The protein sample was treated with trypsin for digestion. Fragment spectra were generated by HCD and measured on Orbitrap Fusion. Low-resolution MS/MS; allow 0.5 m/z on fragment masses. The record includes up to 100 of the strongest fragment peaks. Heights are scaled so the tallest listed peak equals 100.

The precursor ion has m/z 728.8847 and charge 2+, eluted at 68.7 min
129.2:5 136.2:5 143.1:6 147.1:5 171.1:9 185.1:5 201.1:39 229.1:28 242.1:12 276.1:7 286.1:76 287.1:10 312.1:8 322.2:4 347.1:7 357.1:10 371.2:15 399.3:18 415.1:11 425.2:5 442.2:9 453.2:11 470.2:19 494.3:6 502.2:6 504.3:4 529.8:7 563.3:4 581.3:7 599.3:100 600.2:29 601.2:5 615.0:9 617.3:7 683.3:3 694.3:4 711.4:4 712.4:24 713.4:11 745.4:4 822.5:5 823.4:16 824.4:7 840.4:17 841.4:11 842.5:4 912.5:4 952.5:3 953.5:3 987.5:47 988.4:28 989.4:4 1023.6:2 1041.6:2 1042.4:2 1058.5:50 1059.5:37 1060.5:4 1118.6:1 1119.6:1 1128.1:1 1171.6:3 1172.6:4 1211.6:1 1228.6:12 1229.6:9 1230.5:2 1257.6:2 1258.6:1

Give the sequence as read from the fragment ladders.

Converting the precursor at m/z 728.8847 (2+) to neutral mass gives 1455.755 Da.

From the C-terminus, the y series, with water plus one proton (19.018) as its origin:
y1 147.1: +128.1 = K/Q
y3 415.1: +268.0 = a gap that could be H + M
y4 502.2: +87.1 = S
y5 599.3: +97.1 = P
y6 712.4: +113.1 = L/I
y7 840.4: +128.0 = K/Q
y8 987.5: +147.1 = F
y9 1058.5: +71.0 = A
y10 1171.6: +113.1 = L/I
y11 1228.6: +57.0 = G
From: last y ion; to: whole peptide (MH+); difference: 228.2 = a gap that could be D + L/I, or E + V, or M + P, or N + N

Reading the b ions from the N-terminus, with a proton (1.007) as the start:
b2 229.1: +228.1 = a gap that could be D + L/I, or E + V, or M + P, or N + N
b3 286.1: +57.0 = G
b4 399.3: +113.2 = L/I
b5 470.2: +70.9 = A
b6 617.3: +147.1 = F
b7 745.4: +128.1 = K/Q

The steps fix <228.1>GLAF(K/Q)LPS<268.0>(K/Q), where a mass stands for residues that they leave open. Mass does not tell L from I, so L stands for either.

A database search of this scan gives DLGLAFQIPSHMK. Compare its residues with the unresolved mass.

228.1: DL, 228.111 by calculation
268.0: HM, 268.099 by calculation
The whole peptide comes to 1455.754 Da, against 1455.755 measured.

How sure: high
Fragment assignments: 147.1 = y1, 415.1 = y3, 502.2 = y4, 599.3 = y5, 712.4 = y6, 357.1 = y6^2, 840.4 = y7, 987.5 = y8, 494.3 = y8^2, 1058.5 = y9, 529.8 = y9^2, 1171.6 = y10, 1228.6 = y11, 615.0 = y11^2, 229.1 = b2, 286.1 = b3, 399.3 = b4, 470.2 = b5, 617.3 = b6, 745.4 = b7, 581.3 = y5-H2O, 694.3 = y6-H2O, 822.5 = y7-H2O, 823.4 = y7-NH3, 453.2 = b5-NH3, 201.1 = a2, 371.2 = a4, 442.2 = a5, 600.2 = y5 13C, 713.4 = y6 13C, 824.4 = y7-NH3 13C, 988.4 = y8 13C, 1059.5 = y9 13C, 1229.6 = y11 13C